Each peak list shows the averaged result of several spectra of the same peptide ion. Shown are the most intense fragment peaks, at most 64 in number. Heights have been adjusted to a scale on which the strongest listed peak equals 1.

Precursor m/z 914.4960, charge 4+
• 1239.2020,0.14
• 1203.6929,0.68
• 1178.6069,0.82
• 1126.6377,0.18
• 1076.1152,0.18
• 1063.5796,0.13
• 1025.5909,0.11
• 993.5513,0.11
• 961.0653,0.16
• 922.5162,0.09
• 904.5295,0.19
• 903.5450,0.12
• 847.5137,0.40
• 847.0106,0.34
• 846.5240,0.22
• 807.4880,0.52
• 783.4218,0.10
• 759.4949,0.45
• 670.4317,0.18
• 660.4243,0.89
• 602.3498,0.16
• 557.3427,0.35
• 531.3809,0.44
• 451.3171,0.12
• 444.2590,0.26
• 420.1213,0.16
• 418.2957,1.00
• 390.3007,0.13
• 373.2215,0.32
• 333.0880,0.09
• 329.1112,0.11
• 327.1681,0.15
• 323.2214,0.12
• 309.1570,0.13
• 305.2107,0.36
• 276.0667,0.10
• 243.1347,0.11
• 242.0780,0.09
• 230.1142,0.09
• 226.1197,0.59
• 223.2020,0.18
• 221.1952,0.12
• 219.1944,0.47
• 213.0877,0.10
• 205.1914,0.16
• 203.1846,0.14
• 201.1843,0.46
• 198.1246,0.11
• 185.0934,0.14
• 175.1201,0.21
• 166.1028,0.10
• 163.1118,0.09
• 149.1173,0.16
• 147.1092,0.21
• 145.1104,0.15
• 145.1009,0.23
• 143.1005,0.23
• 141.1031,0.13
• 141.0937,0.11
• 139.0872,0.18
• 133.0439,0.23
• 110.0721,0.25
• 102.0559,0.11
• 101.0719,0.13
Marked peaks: 175.12 y1 +R | 373.22 y3 +PT | 444.26 y4 +A | 557.34 y5 +L | 670.43 y6 +L | 807.49 y7 +H | 922.52 y8 +D | 993.55 y9 +A | 1203.69 y11 +PL | 602.35 y11++ | 847.01 y13++ +GK[iTRAQ8plex] | 904.53 y14++ +D | 961.07 y15++ +L | 1025.59 y16++ +E | 1076.12 y17++ +T | 1126.64 y18++ +T | 1239.20 y20++ +PQ | 418.30 b1 +[iTRAQ8plex]-I | 531.38 b2 +L | 660.42 b3 +E | 759.49 b4 +V | 846.52 b5 +S | 903.55 b6 +G | 1063.58 b7 +C[Carbamidomethyl] | 1178.61 b8 +D | 390.30 a1 | 185.09 DP-CO internal | 198.12 PQ-CO internal | 213.09 DP internal | 226.12 PQ internal | 230.11 QT internal | 243.13 LE internal | 276.07 C[Carbamidomethyl]D internal | 309.16 PQT-H2O internal | 327.17 PQT internal | 333.09 GC[Carbamidomethyl]D internal | 420.12 SGC[Carbamidomethyl]D internal | 101.07 Imm-Q | 102.06 Imm-E | 110.07 Imm-H | 133.04 Imm-C(cam) | 305.21 cleaved tag | 847.51 y13++ M+1
Match: [iTRAQ8plex]-ILEVSGC[Carbamidomethyl]DPQTTELDGK[iTRAQ8plex]PLADHLLAPTR
Estimated probability: 99%
Chemical formula: C145[13C]14H264N42[15N]2O51S
Calculated mass: 3653.9548 Da
Share of listed intensity explained: 76%
Residues whose order the peaks leave open: P9-Q10, G16-K17, P18-L19, P26-T27

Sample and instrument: Sample from Escherichia coli. Frag. method: HCD.